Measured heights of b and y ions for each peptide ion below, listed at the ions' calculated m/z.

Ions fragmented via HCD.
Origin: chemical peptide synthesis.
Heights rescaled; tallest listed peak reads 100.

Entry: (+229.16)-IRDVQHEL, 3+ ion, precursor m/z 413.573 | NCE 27
132.102	7	y1
250.181	1	b2++
261.145	2	y2
307.695	5	b3++
357.229	1	b4++
398.203	1	y3
421.258	45	b5++
489.788	100	b6++
554.309	23	b7++
614.382	2	b3
841.509	10	b5

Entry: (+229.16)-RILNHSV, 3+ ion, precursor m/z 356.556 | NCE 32
118.086	15	y1
193.639	8	b1++
205.118	18	y2
306.723	5	b3++
363.745	100	b4++
386.271	5	b1
432.274	35	b5++
475.790	8	b6++
612.439	5	b3
726.482	28	b4

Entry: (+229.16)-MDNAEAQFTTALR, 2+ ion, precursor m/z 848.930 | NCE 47
175.119	100	y1
288.203	12	y2
359.240	14	y3
361.211	32	b1
460.288	12	y4
476.238	92	b2
561.336	7	y5
590.281	72	b3
661.318	67	b4
708.404	5	y6
790.360	97	b5
836.462	3	y7
861.397	37	b6
907.500	11	y8
989.456	20	b7
1107.579	2	y10
1221.622	6	y11

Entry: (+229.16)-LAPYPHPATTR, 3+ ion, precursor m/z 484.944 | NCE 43
175.119	13	y1
273.156	2	y5++
276.167	2	y2
341.685	1	y6++
343.254	25	b1
377.214	5	y3
414.291	100	b2
448.251	10	y4
511.344	12	b3
545.304	55	y5
674.407	40	b4
682.363	4	y6
779.416	5	y7

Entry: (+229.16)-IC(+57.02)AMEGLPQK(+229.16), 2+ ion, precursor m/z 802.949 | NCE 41
343.254	39	b1
376.276	55	y1
503.285	44	b2
504.334	10	y2
574.322	41	b3
601.387	100	y3
705.363	26	b4
714.471	6	y4
771.493	10	y5
834.405	35	b5
891.427	59	b6
900.535	4	y6
1004.511	14	b7
1031.576	1	y7
1102.613	2	y8

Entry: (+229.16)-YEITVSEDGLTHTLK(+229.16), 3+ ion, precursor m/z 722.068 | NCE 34
364.237	43	y4++
376.276	57	y1
393.234	9	b1
414.761	22	y5++
489.360	70	y2
499.813	22	y7++
522.276	22	b2
557.327	4	y8++
590.407	100	y3
635.360	22	b3
727.466	48	y4
736.408	35	b4
765.422	9	y12++
787.899	4	b12++
828.514	22	y5
835.476	30	b5
838.422	9	b13++
922.508	13	b6
1051.551	4	b7
1166.578	17	b8
1223.599	26	b9
1336.683	13	b10
1437.731	9	b11

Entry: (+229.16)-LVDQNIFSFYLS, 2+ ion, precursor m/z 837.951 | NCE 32
219.134	10	y2
343.254	4	b1
382.197	3	y3
442.323	9	b2
557.350	15	b3
685.408	14	b4
799.451	100	b5
912.535	67	b6
1059.604	26	b7
1146.636	27	b8
1293.704	22	b9
1456.767	9	b10

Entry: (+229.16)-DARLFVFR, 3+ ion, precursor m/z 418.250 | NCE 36
175.119	41	y1
286.671	23	b3++
322.187	20	y2
343.213	6	b4++
345.197	67	b1
416.234	13	b2
416.748	26	b5++
419.258	3	y6++
421.256	30	y3
454.777	100	y7++
466.282	14	b6++
568.324	39	y4
681.408	29	y5
832.488	2	b5